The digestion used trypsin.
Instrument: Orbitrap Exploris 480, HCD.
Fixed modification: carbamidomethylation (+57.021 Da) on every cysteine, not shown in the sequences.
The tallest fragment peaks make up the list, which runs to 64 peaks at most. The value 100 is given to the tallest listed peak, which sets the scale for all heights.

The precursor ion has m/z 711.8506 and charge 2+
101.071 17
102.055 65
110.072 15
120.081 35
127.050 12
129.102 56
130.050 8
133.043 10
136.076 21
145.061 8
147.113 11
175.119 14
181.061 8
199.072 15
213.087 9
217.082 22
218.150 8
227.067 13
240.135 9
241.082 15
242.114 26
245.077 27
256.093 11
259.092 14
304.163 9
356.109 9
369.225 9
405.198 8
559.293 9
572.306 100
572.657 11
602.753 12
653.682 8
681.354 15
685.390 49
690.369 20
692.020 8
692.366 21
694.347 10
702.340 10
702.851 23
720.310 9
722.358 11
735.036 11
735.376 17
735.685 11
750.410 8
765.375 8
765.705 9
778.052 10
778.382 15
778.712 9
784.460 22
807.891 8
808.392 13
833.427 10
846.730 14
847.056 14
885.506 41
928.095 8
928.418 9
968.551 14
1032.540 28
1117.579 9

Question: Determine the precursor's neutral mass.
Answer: 1421.687 Da, the result of (m/z minus 1.00728) times 2.

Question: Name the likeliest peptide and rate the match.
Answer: GTTMM[Oxidation]TVLPEQAK
Estimated probability: 98%

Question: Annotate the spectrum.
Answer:
147.113: y(1)
218.150: y(2)
572.306: y(5)
685.390: y(6)
784.460: y(7)
885.506: y(8)
1032.540: y(9)
129.102: y(1)-H2O
242.114: b(3)-H2O
720.310: b(7)-H2O
702.851: prec-H2O++
101.071: imm Q
102.055: imm E

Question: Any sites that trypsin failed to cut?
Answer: No missed cleavages.